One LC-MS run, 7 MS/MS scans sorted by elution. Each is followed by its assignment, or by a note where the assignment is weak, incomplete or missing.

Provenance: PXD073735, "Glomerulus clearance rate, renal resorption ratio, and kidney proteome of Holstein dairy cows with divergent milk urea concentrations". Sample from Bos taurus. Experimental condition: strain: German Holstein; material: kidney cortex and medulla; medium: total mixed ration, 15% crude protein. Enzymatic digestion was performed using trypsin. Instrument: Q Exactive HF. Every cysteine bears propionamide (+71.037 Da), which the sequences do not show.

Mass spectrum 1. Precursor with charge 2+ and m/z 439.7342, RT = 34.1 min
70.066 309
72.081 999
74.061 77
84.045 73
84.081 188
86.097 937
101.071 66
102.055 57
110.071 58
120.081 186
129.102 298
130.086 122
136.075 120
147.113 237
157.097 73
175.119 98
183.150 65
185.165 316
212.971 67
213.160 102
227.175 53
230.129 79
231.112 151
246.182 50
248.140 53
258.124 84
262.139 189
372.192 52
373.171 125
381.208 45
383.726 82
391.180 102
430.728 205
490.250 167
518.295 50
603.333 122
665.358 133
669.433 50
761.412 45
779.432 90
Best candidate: QFLVEDK, 95%
Peak identities: 72.08 (V immonium), 86.10 (L/I immonium), 185.17 (int LV-CO), 129.10 (y1-H2O), 147.11 (y1), 430.73 (parent-H2O 2+), 262.14 (y2), 84.08 (K-NH3 immonium), 120.08 (F immonium), 490.25 (y4), 373.17 (y3-H2O), 130.09 (y1-NH3), 603.33 (y5), 213.16 (int LV), 391.18 (y3), 258.12 (b2-H2O), 84.05 (E-H2O immonium), 101.07 (a1), 102.06 (E immonium), 248.14 (a2), 372.19 (b3-NH3)

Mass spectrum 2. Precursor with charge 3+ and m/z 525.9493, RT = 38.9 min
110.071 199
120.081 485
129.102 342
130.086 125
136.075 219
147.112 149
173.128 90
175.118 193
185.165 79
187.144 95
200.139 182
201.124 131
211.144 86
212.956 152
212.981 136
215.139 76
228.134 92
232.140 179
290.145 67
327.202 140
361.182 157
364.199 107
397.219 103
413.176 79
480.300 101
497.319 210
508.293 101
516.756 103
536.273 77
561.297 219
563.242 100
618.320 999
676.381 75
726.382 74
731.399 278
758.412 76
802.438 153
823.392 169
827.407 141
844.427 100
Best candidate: QNKPTGFALGSIEGR selected as M+1, 90%
Peak identities: 618.32 (y6), 120.08 (F immonium), 731.40 (y7), 561.30 (y5), 175.12 (y1), 232.14 (y2), 361.18 (y3), 802.44 (y8), 827.41 (b8-NH3), 327.20 (int KPT), 201.12 (int SI), 844.43 (b8), 173.13 (int SI-CO)

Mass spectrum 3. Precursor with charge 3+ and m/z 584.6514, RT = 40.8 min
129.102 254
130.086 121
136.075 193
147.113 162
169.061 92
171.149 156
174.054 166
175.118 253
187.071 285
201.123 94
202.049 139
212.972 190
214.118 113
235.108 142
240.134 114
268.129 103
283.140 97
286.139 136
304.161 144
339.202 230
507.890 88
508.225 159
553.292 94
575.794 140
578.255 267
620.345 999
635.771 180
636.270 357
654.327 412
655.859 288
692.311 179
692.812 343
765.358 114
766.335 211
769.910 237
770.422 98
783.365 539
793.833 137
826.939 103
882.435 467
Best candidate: no peptide assigned

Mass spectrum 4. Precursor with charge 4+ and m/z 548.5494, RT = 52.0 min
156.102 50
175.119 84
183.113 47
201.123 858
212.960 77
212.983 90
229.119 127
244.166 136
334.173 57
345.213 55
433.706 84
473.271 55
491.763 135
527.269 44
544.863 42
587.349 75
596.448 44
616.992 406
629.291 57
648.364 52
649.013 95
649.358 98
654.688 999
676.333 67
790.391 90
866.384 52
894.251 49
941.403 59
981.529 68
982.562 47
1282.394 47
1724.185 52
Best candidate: no reliable match

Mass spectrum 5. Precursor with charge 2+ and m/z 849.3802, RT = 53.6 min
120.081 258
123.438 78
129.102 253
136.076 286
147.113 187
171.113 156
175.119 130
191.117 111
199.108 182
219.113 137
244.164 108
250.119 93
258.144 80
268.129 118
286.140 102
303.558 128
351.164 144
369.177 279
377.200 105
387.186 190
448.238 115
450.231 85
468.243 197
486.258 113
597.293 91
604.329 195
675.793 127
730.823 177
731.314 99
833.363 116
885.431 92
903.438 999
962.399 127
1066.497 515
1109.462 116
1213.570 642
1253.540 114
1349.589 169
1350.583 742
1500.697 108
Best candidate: unknown

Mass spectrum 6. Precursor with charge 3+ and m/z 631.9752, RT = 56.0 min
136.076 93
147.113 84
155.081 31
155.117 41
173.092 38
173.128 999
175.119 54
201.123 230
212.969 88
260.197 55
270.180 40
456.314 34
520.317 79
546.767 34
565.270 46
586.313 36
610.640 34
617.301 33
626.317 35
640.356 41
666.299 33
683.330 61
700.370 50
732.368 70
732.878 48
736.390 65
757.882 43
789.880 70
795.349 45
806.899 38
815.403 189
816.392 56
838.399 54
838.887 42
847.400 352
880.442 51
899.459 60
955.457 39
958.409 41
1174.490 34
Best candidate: unknown

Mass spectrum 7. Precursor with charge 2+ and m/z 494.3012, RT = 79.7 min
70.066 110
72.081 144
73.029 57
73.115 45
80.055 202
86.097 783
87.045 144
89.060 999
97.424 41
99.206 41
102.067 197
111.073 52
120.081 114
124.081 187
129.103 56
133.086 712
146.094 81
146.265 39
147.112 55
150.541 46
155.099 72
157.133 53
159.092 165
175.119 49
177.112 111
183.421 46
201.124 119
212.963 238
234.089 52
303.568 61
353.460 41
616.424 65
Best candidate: not identified